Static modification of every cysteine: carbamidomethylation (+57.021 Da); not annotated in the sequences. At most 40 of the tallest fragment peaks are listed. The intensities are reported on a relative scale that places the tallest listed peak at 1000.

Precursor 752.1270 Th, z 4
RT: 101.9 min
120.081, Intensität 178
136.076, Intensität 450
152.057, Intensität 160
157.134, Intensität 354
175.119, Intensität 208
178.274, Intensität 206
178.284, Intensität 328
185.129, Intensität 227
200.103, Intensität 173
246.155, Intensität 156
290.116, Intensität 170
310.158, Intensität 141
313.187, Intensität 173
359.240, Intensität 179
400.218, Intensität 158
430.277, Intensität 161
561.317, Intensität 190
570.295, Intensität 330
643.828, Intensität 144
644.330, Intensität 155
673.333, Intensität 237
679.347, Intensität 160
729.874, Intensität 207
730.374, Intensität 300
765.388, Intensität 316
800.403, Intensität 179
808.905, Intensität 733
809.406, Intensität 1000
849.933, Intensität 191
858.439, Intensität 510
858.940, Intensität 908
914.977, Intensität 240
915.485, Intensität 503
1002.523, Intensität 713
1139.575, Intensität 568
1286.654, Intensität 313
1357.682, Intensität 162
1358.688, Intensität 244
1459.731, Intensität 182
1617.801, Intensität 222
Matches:
1) ALQSMAAMSSAQIVSATAFHSK[Biotin]MALAR (0.90)
PTMs: biotinylation on K22
Error: +1.1 ppm
Explained intensity: 85%
Cleavages seen: 19 of 26
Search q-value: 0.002
Protein match: Transcriptional enhancer factor TEF-3 (Tead4, Q62296)
Residues: 119-145
Species: Mus musculus
Observed mass: 3004.479 Da
Assigned peaks:
* 120.081 = F immonium
* 157.134 = a2
* 175.119 = y1
* 185.129 = b2
* 200.103 = AQ internal
* 246.155 = y2
* 290.116 = SMA internal
* 313.187 = b3
* 359.240 = y3
* 400.218 = b4
* 430.277 = y4
* 561.317 = y5
* 570.295 = y8++
* 643.828 = y9++
* 644.330 = y9++ 13C
* 673.333 = b7
* 679.347 = y10++
* 729.874 = y11++
* 730.374 = y11++ 13C
* 765.388 = y12++
* 808.905 = y13++
* 809.406 = y13++ 13C
* 849.933 = y14-NH3++
* 858.439 = y14++
* 858.940 = y14++ 13C
* 914.977 = y15++
* 915.485 = y6
* 1002.523 = y7
* 1139.575 = y8
* 1286.654 = y9
* 1357.682 = y10
* 1358.688 = y10 13C

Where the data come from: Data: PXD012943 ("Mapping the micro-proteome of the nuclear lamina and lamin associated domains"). The sample derives from Mus musculus. Cleavage enzyme: trypsin. The peptide ions were fragmented by HCD; the mass spectrometer was LTQ Orbitrap.